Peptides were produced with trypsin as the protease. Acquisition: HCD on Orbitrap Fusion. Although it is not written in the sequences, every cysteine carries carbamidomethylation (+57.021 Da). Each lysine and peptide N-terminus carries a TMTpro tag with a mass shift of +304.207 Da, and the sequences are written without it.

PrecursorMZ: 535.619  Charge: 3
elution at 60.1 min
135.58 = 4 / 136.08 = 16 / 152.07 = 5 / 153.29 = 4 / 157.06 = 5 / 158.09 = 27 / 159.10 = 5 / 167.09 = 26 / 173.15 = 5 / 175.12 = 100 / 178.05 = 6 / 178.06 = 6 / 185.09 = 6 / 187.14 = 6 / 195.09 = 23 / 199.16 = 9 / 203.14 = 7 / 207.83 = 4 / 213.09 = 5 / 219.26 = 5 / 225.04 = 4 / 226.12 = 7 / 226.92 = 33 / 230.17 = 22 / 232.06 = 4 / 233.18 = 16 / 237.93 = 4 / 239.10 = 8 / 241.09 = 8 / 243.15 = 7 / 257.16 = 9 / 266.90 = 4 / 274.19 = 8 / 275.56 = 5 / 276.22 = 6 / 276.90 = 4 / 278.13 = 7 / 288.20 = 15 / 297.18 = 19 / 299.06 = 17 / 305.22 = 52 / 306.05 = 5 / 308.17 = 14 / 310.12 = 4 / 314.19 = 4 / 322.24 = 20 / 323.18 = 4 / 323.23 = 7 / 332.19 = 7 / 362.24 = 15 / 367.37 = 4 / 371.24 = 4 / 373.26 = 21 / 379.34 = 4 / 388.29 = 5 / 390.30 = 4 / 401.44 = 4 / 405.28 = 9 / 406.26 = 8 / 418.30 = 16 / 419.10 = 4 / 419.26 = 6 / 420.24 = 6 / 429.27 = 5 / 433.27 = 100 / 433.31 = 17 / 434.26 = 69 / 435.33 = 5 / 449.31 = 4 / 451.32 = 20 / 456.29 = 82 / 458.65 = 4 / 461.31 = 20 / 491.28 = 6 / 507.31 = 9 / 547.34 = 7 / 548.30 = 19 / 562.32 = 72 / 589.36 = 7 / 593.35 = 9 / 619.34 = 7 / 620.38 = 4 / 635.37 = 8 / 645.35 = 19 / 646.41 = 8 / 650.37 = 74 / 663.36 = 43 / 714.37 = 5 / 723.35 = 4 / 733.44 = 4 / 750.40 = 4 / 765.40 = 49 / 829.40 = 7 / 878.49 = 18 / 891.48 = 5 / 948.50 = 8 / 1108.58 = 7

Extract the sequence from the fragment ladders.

Neutral precursor mass: 1603.835 Da, from m/z 535.619 at charge 3+.

y series, C-terminal residue first, counted from water plus a proton (19.018):
y1 175.12: +156.10 = R
y2 274.19: +99.07 = V
y3 373.26: +99.07 = V
y ion 714.37: +341.11 = unidentified residues
y ion 829.40: +115.03 = D
What remains between the final y ion and the whole peptide (MH+)? 775.44 = unidentified residues

For the b series, read from the N-terminus and start from a proton (1.007):
b1 433.27: +432.26 = Q with the terminal +304.21
b2 562.32: +129.05 = E
b3 663.36: +101.04 = T
b5 891.48: +228.12 = a gap (could be D + L/I, or E + V, in either order)
b6 948.50: +57.02 = G

Across the two ladders, b 663.36 to the complement of y 829.40: 113.09 = L/I
Across the two ladders, b 948.50 to the complement of y 373.26: 284.09 = a gap (could be H + M(+15.99), in either order)

Combined: QETLDG{284.09}VVR. These steps give only the mass of each gap. L is written for L/I.

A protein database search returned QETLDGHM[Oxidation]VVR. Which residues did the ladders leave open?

- HM[Oxidation]: calculated 284.094, observed 284.09
Total: 1603.831 Da calculated, 1603.835 Da from the precursor.

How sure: 0.99
Marked peaks: y1-NH3 at 158.09; y1 at 175.12; y2-NH3 at 257.16; y2 at 274.19; intact tag at 305.22; int DGH at 310.12; y3 at 373.26; a1 at 405.28; b1 at 433.27; y4-CH4SO at 456.29; b2 at 562.32; y5-CH4SO at 593.35; a3 at 635.37; b3-H2O at 645.35; y6-CH4SO at 650.37; b3 at 663.36; y6 at 714.37; y7-CH4SO at 765.40; y7 at 829.40; y8-CH4SO at 878.49; b5 at 891.48; b6 at 948.50; y10-CH4SO at 1108.58